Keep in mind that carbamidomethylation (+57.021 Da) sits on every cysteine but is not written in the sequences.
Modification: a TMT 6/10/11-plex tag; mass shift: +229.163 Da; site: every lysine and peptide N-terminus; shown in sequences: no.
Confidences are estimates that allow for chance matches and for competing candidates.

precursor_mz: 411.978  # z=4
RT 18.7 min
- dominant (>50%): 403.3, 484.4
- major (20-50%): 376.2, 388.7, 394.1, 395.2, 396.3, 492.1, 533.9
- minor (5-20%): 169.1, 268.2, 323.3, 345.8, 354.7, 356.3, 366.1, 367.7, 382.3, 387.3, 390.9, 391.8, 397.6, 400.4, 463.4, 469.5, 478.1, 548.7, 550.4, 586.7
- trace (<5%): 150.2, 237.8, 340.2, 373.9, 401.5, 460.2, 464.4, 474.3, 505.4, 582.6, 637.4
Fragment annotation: {"y1+ +K": 376.2, "y2+ +S": 463.4, "y3+ +S": 550.4, "y6++ +HHI": 469.5, "y8++ +YA": 586.7, "b2+ +PM(+15.99)": 474.3, "b3+ +Y": 637.4, "b6++ +AHH": 492.1, "b7++ +I": 548.7, "b8+++ +S": 395.2, "y2+ 13C": 464.4}
Match: PM(+15.99)YAHHISSK - firm, 99%
Elemental formula: C68[13C]8H119N17[15N]2O19S | Calculated mass: 1643.8859 Da | Matched intensity: 28% | Backbone bonds with an ion: 7 of 9 | Measured neutral mass: 1643.883 Da | Residues the ladder does not order: P1-M2

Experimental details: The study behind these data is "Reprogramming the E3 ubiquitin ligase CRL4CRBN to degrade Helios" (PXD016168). The origin of the sample is Homo sapiens. The sample: run type: fraction series; strain: Jurkat; material: cells; health: T-cell acute lymphoblastic leukemia cell line; time: 4 hours; tmt channels: vehicle (DMSO) x3, ALV1 1 µM, ALV2 1 µM; fraction: 13. Digestion: trypsin. Run on Orbitrap Fusion Lumos, fragmented with CID. Expect fragment mass errors of up to 0.5 m/z.